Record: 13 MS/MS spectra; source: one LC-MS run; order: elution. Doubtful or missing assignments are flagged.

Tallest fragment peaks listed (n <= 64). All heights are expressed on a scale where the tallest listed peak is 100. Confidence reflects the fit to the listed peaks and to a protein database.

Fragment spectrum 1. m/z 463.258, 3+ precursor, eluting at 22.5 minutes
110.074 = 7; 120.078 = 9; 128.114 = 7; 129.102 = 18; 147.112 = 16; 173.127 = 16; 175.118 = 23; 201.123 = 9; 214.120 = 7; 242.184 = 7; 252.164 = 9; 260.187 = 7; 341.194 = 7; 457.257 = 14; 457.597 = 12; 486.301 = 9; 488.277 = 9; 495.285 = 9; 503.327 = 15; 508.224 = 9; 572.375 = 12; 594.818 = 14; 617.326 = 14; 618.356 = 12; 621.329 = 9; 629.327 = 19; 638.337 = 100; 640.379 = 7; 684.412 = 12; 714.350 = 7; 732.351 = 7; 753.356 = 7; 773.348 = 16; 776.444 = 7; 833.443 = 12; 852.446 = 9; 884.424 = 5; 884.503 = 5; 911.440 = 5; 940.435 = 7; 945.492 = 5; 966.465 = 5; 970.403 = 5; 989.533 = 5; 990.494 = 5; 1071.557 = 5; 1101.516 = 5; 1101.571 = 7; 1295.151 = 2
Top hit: not identified

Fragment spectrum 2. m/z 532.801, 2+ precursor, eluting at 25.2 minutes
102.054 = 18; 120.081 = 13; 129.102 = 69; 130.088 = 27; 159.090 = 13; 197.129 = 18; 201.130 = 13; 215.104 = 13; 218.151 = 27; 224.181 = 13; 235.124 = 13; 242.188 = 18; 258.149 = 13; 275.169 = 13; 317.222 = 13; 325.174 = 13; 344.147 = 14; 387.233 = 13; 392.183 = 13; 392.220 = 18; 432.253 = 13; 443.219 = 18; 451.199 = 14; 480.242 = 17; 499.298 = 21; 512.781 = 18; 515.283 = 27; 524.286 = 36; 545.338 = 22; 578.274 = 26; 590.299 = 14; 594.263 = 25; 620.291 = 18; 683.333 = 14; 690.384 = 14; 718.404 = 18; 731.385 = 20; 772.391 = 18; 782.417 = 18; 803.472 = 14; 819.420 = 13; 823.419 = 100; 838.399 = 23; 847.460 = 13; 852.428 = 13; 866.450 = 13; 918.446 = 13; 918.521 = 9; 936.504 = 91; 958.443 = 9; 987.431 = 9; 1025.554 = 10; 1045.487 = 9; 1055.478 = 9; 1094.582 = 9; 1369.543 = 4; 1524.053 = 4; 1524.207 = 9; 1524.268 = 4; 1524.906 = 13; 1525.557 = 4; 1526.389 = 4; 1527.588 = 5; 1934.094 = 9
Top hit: KLYDIDVAK
Probability: 90%
Other contenders: none
Annotation:
y1-H2O: 129.102
y1-NH3: 130.088
y2: 218.151
b2-H2O: 224.181
b2: 242.188
y3: 317.222
DID internal: 344.147
b3-H2O: 387.233
LYD internal: 392.183
y4: 432.253
DIDV internal: 443.219
p-NH3^2: 524.286
y5: 545.338
y7: 823.419
b7: 847.460
y8: 936.504

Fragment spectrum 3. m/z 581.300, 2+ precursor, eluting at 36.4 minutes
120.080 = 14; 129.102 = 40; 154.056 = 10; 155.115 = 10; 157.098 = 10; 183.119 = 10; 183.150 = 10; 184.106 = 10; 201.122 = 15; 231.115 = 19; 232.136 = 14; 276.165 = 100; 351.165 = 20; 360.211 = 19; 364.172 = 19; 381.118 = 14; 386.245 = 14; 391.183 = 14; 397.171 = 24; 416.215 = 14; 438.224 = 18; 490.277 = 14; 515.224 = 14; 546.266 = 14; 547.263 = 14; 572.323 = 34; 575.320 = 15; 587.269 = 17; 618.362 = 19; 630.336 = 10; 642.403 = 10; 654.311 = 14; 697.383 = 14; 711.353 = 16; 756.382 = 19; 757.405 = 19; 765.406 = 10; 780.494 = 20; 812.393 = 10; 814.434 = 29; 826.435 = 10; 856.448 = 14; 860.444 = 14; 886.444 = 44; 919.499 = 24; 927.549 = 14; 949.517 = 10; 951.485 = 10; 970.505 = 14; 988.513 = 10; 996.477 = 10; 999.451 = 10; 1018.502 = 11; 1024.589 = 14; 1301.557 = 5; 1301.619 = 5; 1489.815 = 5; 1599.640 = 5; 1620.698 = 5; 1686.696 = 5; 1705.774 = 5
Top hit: [Gln->pyro-Glu]-QVADFKVDTR
Probability: 30%
Other contenders: none
Annotation:
immonium F: 120.080
y2: 276.165
b4: 397.171
y5: 618.362
b8: 886.444
y8: 951.485

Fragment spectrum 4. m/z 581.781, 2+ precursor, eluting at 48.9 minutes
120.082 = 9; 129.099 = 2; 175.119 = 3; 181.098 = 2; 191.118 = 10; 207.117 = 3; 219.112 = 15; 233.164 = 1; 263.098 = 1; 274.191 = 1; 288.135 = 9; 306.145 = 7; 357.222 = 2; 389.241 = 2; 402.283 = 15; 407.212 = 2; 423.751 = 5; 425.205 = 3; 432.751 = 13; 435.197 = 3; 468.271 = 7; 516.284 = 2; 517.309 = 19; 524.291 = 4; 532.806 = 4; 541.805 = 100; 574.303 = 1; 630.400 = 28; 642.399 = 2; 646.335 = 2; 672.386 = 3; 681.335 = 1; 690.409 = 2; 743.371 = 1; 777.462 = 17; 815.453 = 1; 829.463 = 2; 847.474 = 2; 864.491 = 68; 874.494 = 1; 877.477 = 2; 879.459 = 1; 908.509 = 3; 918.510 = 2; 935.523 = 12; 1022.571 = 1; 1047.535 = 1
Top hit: no confident match

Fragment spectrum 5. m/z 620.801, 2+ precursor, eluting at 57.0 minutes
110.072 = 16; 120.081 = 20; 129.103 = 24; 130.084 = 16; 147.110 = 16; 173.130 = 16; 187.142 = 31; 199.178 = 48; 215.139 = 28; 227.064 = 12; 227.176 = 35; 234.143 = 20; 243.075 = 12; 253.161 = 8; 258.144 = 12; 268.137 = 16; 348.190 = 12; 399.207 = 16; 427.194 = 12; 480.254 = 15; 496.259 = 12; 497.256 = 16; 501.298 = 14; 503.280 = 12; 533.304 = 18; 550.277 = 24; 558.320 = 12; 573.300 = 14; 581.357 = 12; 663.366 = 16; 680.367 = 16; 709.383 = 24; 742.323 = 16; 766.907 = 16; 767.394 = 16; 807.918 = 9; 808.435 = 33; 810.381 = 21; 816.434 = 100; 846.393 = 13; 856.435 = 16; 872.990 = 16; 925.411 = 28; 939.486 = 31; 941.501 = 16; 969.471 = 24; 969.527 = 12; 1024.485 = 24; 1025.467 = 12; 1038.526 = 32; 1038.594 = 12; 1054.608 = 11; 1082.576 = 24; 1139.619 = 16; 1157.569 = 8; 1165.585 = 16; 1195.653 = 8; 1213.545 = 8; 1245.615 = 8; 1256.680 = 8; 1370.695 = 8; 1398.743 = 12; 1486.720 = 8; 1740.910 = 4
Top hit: unknown

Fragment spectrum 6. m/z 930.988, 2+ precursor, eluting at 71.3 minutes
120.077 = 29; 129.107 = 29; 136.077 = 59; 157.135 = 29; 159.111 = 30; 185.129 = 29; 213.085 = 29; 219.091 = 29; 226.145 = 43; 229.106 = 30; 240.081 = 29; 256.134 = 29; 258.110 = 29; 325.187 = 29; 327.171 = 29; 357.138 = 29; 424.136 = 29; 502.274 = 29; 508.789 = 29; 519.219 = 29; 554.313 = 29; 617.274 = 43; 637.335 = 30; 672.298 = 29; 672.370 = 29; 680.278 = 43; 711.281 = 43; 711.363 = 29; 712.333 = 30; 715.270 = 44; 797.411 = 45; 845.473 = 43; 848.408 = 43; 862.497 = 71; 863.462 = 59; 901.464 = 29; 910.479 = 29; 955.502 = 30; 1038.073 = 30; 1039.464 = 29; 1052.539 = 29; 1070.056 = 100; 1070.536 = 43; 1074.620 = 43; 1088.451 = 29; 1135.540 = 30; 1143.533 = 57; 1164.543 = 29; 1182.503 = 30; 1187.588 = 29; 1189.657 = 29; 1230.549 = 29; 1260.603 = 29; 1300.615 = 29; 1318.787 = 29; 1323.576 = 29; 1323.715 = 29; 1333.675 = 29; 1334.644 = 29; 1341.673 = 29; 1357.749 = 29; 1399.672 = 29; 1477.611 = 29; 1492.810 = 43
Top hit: unassigned

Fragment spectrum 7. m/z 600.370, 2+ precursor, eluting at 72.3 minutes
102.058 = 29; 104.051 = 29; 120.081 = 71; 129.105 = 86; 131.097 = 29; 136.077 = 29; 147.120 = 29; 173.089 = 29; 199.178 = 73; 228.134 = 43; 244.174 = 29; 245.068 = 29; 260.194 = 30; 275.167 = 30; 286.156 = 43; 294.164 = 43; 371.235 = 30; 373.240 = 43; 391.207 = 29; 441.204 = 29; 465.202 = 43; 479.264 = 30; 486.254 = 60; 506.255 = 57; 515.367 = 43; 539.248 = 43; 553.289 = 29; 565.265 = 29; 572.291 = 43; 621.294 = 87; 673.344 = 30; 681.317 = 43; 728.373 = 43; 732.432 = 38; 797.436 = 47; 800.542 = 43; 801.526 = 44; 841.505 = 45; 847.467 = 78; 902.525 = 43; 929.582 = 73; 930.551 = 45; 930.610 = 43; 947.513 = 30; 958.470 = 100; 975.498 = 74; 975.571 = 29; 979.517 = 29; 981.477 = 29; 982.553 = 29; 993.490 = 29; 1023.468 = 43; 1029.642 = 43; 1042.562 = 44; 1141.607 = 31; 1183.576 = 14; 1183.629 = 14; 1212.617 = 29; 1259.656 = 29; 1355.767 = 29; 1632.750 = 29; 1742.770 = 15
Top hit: unknown

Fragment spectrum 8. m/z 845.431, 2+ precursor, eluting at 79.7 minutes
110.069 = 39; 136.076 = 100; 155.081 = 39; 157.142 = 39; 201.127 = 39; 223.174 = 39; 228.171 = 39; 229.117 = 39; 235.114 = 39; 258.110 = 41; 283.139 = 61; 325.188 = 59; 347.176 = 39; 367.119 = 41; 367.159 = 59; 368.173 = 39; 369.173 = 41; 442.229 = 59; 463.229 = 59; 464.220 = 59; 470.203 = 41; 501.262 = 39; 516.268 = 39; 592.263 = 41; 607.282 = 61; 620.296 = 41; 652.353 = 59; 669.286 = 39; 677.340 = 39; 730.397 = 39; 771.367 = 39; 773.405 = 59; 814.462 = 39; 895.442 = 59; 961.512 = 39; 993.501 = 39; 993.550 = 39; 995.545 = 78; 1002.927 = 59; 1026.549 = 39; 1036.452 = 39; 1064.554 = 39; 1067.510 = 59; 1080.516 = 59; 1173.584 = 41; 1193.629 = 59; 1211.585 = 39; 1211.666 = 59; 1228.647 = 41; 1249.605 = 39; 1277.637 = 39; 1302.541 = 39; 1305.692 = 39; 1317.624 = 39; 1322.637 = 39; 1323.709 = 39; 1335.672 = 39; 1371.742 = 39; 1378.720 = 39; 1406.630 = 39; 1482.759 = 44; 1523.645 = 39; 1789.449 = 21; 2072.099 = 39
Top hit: no confident match

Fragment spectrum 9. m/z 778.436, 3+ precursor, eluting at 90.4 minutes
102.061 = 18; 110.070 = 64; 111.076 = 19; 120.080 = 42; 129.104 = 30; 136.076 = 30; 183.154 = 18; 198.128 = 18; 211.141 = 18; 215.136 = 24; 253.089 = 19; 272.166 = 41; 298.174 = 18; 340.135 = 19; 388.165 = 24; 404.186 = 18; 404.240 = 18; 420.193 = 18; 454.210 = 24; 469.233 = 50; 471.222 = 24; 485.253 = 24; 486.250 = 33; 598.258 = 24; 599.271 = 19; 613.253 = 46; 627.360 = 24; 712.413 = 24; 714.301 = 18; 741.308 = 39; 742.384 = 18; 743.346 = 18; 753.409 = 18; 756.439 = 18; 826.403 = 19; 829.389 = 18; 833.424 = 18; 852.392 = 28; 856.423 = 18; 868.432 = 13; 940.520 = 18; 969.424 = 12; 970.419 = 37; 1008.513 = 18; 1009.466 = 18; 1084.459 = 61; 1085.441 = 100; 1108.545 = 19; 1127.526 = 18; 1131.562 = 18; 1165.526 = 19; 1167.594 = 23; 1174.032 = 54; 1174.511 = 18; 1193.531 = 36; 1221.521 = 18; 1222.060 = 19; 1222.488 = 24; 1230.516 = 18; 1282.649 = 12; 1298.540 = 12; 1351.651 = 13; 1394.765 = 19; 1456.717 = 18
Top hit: not identified

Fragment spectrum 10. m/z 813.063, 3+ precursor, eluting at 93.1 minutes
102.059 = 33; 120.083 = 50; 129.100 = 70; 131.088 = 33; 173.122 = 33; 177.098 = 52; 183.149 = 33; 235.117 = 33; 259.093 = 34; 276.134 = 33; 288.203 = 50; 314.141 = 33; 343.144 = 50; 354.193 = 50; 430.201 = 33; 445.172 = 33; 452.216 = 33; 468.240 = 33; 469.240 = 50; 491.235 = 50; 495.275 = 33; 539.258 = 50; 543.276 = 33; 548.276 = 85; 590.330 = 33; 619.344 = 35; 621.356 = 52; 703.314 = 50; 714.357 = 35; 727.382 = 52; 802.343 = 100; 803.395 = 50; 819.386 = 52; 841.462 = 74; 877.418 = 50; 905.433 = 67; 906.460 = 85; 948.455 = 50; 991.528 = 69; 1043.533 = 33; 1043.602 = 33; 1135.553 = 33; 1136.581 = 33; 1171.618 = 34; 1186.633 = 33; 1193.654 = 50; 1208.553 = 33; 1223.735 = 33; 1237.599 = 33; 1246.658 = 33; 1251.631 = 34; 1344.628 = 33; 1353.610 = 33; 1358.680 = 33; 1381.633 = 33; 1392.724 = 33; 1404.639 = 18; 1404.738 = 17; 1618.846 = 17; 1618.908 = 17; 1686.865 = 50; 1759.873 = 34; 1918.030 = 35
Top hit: unknown

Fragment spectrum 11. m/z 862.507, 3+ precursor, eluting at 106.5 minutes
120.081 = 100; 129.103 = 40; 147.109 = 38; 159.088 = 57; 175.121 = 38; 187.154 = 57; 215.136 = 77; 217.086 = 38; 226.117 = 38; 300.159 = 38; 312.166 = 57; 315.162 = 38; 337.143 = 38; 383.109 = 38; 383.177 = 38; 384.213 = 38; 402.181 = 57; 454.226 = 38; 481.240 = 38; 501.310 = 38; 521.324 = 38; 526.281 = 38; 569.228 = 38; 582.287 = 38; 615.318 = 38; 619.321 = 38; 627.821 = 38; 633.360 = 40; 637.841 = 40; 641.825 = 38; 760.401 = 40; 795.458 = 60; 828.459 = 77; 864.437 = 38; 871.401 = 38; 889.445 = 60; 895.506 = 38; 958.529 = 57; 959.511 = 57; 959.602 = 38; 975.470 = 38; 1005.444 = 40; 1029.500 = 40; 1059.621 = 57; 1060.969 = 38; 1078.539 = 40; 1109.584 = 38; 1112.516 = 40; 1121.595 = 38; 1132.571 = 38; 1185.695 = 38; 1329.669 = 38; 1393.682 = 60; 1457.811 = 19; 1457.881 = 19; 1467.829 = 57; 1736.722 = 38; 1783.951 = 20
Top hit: no reliable match

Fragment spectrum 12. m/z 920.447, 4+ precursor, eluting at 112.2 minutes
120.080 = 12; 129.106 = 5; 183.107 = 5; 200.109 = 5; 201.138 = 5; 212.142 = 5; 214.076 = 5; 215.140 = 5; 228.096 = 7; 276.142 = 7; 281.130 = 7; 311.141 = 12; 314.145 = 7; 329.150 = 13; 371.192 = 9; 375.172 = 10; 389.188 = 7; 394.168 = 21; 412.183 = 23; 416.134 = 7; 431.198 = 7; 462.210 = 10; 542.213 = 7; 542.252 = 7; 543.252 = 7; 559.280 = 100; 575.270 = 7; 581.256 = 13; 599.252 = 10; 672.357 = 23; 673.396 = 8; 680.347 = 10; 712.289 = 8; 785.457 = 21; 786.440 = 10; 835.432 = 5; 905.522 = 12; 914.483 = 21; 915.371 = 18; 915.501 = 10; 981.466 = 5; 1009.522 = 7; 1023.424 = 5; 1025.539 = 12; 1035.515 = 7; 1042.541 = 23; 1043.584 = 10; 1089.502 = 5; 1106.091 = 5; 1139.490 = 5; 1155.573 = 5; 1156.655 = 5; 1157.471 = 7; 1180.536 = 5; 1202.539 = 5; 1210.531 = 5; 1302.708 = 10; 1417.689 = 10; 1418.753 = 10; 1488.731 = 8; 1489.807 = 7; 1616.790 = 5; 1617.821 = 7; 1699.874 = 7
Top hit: [Acetyl]-ANTTETSGELEIVDDNAIM[Oxidation]KADFIQELLPSAER
Probability: 90%
Other contenders: none
Annotation:
immonium F: 120.080
b2: 228.096
b3-H2O: 311.141
b3: 329.150
IQE internal: 371.192
b4-H2O: 412.183
b5-NH3: 542.213
y5-NH3: 542.252
y5: 559.280
y6: 672.357
y7: 785.457
y22^3: 835.432
y8: 914.483
b9-H2O: 915.371
y9-NH3: 1025.539
y9: 1042.541
b11-H2O: 1157.471
b22-NH3^2: 1180.536
y11: 1302.708
y29-NH3^2: 1616.790

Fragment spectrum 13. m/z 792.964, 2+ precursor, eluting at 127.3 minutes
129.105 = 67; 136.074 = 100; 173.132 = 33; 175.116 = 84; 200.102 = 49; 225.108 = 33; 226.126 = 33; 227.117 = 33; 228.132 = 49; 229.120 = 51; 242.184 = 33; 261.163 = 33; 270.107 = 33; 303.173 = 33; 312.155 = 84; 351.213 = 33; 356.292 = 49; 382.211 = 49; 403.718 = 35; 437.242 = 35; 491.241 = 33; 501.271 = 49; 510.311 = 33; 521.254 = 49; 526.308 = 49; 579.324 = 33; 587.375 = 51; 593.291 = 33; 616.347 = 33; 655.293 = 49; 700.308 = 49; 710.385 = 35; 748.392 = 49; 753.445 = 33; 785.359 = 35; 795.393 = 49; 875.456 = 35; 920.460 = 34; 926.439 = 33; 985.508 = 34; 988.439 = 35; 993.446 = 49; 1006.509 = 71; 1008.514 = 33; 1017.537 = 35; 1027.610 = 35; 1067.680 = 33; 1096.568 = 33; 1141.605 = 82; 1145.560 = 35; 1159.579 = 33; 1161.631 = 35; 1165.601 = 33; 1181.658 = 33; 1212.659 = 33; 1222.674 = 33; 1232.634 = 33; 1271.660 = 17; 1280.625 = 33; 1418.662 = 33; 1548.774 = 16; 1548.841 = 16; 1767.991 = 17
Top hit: not identified

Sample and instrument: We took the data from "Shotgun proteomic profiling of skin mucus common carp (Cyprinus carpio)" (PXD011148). The sample was prepared from Cyprinus carpio. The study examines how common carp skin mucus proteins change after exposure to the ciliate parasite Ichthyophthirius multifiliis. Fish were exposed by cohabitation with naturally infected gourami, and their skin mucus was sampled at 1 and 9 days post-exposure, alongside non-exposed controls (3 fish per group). The sample: material: skin mucus; treatment: Ichthyophthirius multifiliis exposure by cohabitation; time: 9 days post-exposure; group: exposed 9 days. The digesting enzyme was trypsin. Tandem mass spectra were obtained on TripleTOF 5600.